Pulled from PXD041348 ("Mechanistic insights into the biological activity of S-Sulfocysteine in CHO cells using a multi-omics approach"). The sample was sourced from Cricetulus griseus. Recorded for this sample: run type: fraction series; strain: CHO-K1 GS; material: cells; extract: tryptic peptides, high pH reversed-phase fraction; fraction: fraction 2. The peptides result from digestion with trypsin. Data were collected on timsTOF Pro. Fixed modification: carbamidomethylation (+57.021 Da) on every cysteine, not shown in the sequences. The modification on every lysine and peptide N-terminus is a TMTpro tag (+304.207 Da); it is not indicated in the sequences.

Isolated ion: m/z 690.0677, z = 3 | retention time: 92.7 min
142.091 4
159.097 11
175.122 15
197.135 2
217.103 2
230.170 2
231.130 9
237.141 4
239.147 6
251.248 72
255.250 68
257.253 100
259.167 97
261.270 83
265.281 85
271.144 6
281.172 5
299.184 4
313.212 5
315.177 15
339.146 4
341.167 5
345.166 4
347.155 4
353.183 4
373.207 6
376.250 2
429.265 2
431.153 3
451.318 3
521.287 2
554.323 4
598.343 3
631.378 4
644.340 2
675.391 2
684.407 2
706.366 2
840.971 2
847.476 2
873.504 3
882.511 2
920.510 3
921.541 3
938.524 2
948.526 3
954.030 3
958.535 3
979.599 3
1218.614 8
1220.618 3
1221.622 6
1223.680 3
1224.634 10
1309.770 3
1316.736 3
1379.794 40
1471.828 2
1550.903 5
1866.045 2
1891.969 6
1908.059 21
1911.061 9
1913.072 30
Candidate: ANSEGKLEIETLR (90%)
Molecular formula: C77[13C]14H156N20[15N]4O29
Monoisotopic mass: 2067.1821 Da
Explained intensity: 4%
Bond coverage: 6 of 12
Order taken from the database: N2-E4, G5-K6, L7-E8, E10-L12
Assigned peaks:
175.122: y1
376.250: b1
598.343: b6^2+
631.378: y5
706.366: b4
873.504: y7
938.524: b12-H2O^2+
1550.903: b9